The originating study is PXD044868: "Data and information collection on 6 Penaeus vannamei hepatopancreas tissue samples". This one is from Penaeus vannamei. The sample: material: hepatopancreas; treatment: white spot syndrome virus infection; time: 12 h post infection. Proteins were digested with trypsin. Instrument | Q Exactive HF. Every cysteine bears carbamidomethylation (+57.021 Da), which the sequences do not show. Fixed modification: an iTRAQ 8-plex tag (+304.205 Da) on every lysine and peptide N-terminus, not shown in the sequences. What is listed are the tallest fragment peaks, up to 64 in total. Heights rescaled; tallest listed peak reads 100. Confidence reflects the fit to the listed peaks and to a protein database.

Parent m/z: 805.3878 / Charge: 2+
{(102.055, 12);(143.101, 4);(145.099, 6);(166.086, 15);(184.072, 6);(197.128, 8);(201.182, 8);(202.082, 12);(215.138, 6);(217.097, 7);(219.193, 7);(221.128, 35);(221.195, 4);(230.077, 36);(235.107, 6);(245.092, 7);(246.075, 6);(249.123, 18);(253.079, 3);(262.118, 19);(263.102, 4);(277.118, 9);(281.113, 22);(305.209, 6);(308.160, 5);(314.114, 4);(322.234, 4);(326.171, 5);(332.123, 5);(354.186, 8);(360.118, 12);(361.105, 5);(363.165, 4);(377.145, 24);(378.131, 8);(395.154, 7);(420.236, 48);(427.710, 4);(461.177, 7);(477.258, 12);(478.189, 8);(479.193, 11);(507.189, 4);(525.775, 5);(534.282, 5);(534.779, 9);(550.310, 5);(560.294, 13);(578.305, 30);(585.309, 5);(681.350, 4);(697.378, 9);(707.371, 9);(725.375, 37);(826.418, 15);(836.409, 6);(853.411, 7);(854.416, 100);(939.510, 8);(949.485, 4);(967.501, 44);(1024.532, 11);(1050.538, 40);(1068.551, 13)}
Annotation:
166.086	y1
281.113	y2
395.154	y3
420.236	b1
477.258	b2
578.305	b3
725.375	b4
854.416	b5
967.501	b6
1068.551	b7
263.102	y2-H2O
377.145	y3-H2O
378.131	y3-NH3
560.294	b3-H2O
707.371	b4-H2O
836.409	b5-H2O
949.485	b6-H2O
1050.538	b7-H2O
550.310	a3
697.378	a4
826.418	a5
939.510	a6
197.128	internal LT-H2O
202.082	internal ND-CO
215.138	internal LT
221.128	internal TF-CO
230.077	internal ND
249.123	internal TF
262.118	internal FN
277.118	internal FE
363.165	internal TFN
478.189	internal TFND
102.055	imm(E)
Top hit: DGTFELTFNDF [99%]
Modified residues: only the fixed ones | Formula: C67[13C]7H104N15[15N]O24 | Mass error: -0.3 ppm | Explained intensity: 77% | Cleavages seen: 10 of 10 | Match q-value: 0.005 | Observed mass: 1608.761 Da | Specificity: one end was not made by the enzyme